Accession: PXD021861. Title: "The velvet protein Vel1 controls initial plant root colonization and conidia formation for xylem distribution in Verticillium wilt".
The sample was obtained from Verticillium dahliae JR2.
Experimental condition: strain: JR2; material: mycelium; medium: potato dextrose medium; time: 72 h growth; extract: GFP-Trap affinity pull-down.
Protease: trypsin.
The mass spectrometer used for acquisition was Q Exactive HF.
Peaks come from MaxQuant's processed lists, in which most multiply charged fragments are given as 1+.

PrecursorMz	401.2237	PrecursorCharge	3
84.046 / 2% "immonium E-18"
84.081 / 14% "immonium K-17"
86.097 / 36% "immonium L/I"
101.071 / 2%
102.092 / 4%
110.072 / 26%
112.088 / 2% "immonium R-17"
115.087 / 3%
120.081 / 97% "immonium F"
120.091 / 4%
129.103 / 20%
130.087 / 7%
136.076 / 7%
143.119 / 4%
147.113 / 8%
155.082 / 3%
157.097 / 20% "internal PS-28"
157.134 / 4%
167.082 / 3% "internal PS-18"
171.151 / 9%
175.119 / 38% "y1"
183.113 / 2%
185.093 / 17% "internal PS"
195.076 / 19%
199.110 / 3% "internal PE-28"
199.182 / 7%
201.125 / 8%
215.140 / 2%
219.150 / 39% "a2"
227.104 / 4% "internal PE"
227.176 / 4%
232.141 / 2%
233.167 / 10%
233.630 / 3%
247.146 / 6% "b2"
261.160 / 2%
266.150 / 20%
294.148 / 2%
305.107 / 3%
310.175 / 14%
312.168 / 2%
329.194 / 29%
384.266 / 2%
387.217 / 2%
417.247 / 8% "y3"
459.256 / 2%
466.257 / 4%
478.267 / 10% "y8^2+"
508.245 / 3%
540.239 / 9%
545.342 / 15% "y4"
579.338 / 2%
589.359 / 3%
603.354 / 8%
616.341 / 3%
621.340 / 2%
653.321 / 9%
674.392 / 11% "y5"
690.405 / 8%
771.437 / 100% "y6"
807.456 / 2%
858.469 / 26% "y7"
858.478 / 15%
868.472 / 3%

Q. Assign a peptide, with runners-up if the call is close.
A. VFPSPEKLER, secure

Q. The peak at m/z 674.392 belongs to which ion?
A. At m/z 674.392 the ion is y5, which denotes the last 5 residues (EKLER), charge 1+.

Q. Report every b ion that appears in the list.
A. b2.

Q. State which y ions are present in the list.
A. y1, y3, y4, y5, y6, y7 and y8.

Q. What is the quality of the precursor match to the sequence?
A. Calculated m/z 401.2240 implies an error of -0.8 ppm.